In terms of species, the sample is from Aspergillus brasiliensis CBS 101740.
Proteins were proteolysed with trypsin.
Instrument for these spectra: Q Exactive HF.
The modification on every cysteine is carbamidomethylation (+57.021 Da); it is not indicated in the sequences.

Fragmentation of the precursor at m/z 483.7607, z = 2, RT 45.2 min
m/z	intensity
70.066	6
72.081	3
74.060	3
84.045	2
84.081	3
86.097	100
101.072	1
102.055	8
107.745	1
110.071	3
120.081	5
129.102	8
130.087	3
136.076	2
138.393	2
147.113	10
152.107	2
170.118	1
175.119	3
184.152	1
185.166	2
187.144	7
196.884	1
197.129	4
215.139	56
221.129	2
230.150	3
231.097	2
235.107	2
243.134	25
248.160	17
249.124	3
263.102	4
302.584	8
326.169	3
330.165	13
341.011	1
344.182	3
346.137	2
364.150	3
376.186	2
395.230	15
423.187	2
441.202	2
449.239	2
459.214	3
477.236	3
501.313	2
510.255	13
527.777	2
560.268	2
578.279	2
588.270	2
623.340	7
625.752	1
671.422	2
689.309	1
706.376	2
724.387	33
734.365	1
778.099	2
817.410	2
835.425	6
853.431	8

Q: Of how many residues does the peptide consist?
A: 8 residues in total.

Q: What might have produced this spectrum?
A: LETLDFTK
Confidence in the match: 99%

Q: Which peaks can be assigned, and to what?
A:
m/z 147.11: y1
m/z 248.16: y2
m/z 395.23: y3
m/z 510.26: y4
m/z 623.34: y5
m/z 724.39: y6
m/z 853.43: y7
m/z 243.13: b2
m/z 344.18: b3
m/z 129.10: y1-H2O
m/z 130.09: y1-NH3
m/z 230.15: y2-H2O
m/z 706.38: y6-H2O
m/z 835.43: y7-H2O
m/z 326.17: b3-H2O
m/z 215.14: a2
m/z 221.13: internal FT-CO
m/z 231.10: internal ET
m/z 235.11: internal DF-CO
m/z 249.12: internal FT
m/z 263.10: internal DF
m/z 330.17: internal TLD
m/z 346.14: internal DFT-H2O
m/z 364.15: internal DFT
m/z 376.19: internal LDF
m/z 477.24: internal TLDF
m/z 74.06: immonium T
m/z 84.05: immonium E-H2O
m/z 84.08: immonium K-NH3
m/z 86.10: immonium L/I
m/z 102.06: immonium E
m/z 120.08: immonium F

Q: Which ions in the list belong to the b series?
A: b2 and b3.

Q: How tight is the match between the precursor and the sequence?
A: From the calculated m/z, 483.7608, an error of -0.1 ppm follows.